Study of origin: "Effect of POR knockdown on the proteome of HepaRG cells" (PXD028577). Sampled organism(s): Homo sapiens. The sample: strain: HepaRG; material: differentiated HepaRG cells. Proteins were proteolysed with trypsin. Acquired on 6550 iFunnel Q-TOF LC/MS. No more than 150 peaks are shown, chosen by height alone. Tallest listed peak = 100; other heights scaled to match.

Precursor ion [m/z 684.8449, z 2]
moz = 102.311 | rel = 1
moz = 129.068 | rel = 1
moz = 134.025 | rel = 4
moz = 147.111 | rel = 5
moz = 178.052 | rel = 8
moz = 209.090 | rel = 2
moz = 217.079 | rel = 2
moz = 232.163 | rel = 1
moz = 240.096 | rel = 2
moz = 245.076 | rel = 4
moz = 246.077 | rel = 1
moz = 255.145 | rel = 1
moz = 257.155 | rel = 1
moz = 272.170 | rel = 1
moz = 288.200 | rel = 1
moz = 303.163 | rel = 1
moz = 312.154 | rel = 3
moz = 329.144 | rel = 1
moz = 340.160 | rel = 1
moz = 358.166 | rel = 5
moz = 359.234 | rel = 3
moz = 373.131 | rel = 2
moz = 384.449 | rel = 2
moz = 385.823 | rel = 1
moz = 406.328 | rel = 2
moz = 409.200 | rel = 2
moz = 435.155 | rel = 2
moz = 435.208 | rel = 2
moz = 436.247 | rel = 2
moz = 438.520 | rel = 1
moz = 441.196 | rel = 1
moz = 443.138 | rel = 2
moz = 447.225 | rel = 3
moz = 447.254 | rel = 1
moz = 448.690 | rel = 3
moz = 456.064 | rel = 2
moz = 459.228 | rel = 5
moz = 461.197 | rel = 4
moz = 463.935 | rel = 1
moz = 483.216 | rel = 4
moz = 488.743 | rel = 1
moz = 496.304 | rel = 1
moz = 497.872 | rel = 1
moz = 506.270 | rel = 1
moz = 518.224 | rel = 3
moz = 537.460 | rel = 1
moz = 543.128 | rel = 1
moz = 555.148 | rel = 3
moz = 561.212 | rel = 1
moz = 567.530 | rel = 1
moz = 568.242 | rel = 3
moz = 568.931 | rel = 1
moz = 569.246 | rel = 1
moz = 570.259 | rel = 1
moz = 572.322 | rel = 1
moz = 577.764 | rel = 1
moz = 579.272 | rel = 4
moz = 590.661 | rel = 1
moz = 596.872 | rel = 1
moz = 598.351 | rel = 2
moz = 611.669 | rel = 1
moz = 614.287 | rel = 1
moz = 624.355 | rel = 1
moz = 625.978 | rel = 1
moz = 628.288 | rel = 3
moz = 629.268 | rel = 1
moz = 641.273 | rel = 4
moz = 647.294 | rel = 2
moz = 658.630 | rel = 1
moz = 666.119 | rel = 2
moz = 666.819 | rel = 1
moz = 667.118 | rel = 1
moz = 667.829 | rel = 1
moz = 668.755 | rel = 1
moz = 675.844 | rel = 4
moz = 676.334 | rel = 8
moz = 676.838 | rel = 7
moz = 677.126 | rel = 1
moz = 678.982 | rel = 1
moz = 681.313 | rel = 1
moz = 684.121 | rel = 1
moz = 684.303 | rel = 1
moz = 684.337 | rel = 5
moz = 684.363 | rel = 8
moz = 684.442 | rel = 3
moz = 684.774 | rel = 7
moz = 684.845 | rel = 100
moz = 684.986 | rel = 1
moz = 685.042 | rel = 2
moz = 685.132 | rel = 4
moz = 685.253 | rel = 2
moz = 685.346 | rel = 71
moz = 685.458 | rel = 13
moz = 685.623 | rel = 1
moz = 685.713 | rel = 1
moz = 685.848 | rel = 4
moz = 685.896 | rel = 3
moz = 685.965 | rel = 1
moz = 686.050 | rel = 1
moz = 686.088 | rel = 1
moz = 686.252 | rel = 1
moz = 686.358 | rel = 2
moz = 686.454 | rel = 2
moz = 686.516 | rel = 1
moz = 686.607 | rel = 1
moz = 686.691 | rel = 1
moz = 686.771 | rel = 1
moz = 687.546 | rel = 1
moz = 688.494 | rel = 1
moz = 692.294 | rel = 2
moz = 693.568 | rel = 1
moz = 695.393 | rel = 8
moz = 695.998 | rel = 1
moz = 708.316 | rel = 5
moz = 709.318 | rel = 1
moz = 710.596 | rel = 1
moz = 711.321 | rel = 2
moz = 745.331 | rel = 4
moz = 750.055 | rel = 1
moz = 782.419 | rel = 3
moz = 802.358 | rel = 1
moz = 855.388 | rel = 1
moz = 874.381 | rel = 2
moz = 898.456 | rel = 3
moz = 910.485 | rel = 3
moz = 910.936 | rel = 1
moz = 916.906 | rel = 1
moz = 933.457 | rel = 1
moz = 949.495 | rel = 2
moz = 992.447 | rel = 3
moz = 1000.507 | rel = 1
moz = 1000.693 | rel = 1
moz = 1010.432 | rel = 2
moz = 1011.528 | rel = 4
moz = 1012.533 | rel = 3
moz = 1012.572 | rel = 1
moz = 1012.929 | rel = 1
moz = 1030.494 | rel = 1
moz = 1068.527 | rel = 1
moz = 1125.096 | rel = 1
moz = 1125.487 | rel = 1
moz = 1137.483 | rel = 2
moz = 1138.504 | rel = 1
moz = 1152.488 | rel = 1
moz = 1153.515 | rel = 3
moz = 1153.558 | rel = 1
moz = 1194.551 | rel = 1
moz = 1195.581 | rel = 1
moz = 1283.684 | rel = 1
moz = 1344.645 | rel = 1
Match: EDITQSAQHALR
Confidence: 99%
Formula: C56H93N19O21
Precursor error: -3.0 ppm
Explained intensity: 37%
Backbone bonds with an ion: 10 of 11
Taxon: Homo sapiens
Peak labels: 217.079 -> a2, 245.076 -> b2, 246.077 -> b2 M+1, 288.200 -> y2, 358.166 -> b3, 359.234 -> y3, 441.196 -> b4-H2O, 447.225 -> y8-NH3++, 496.304 -> y4, 506.270 -> y9++, 624.355 -> y5, 675.844 -> prec-H2O++, 676.334 -> prec-NH3++, 676.838 -> prec-NH3++ M+1, 684.845 -> prec++, 695.393 -> y6, 745.331 -> b7, 782.419 -> y7, 855.388 -> b8-H2O, 910.485 -> y8, 992.447 -> b9-H2O, 1011.528 -> y9, 1012.533 -> y9 M+1, 1194.551 -> b11